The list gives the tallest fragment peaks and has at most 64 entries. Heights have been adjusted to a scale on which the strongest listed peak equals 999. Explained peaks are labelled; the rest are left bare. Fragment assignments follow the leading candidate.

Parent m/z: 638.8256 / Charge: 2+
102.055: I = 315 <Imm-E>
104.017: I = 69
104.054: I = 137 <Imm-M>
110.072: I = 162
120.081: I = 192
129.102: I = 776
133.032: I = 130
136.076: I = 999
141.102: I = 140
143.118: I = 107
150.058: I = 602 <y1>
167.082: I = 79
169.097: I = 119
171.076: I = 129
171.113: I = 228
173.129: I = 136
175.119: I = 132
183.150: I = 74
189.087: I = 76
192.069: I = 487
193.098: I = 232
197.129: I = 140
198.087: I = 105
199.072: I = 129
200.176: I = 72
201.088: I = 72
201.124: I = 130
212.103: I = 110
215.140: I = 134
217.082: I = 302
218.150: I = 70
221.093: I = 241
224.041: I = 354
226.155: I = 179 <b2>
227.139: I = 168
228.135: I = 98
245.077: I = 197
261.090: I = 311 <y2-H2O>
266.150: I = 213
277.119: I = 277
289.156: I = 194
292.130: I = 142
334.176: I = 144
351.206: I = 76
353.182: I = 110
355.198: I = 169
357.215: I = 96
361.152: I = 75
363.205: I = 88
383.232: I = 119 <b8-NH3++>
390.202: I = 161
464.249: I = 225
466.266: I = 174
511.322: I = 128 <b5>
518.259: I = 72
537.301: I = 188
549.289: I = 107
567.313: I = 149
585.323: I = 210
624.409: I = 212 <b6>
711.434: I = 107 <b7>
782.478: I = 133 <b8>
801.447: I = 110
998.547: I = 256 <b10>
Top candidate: KPTAILSATDEM
Estimated probability: 0.99
Mods: none
Molecular formula: C54H93N13O20S
Theoretical neutral mass: 1275.6381 Da
Mass error: -1.1 ppm
Explained intensity: 21%
Backbone bonds with an ion: 7 of 11
Protein's organism: Bacillus subtilis
Measured neutral mass: 1275.637 Da
Specificity: one end was not made by the enzyme
Order taken from the database: K1-P2, T3-I5, T9-D10

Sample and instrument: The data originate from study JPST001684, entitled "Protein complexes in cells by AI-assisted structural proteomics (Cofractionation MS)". The specimen is from Bacillus subtilis subsp. subtilis str. 168. Recorded for this sample: strain: 168. Peptides were produced with trypsin as the protease. Measurements were performed with Q Exactive as the instrument.